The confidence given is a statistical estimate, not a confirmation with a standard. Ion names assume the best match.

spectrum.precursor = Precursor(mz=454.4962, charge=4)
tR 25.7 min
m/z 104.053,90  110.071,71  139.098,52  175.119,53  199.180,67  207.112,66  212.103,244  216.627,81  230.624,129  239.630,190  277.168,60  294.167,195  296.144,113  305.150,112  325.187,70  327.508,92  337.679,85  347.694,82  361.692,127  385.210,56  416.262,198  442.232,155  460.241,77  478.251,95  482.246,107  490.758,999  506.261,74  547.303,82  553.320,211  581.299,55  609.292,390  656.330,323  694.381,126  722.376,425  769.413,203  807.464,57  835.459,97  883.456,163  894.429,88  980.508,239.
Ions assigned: [(104.053, "imm. M"), (110.071, "imm. H"), (175.119, "y1"), (212.103, "int. PN"), (230.624, "b4-18(2+)"), (239.630, "b4(2+)"), (294.167, "b2"), (296.144, "b5-18(2+)"), (305.150, "b5(2+)"), (325.187, "int. IPN"), (327.508, "y9(3+)"), (361.692, "b6(2+)"), (385.210, "y7(2+)"), (416.262, "y4"), (442.232, "y8(2+)"), (460.241, "b4-18"), (478.251, "b4"), (482.246, "y9-17(2+)"), (490.758, "y9(2+)"), (547.303, "y10(2+)"), (553.320, "y5"), (581.299, "a5"), (609.292, "b5"), (656.330, "y6"), (694.381, "a6"), (722.376, "b6"), (769.413, "y7"), (807.464, "a7"), (835.459, "b7"), (883.456, "y8"), (980.508, "y9")]
ID: RHPSMLIPNLCHGLAR [99%]
Mods: none; Chemical formula: C78H131N27O19S2; Theoretical neutral mass: 1813.9556 Da; Share of listed intensity explained: 89%; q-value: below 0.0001; Measured neutral mass: 1813.956 Da; Order not shown by the fragments: R1-H2, P3-S4, G13-A15

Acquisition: The sample is from Akkermansia muciniphila ATCC BAA-835. Sample conditions: strain: MucT (ATCC BAA-835); material: cells; medium: basal medium; treatment: vehicle control; time: 21 h. Digestion: trypsin. The mass spectrometer used was Orbitrap Exploris 480, with HCD as the fragmentation method.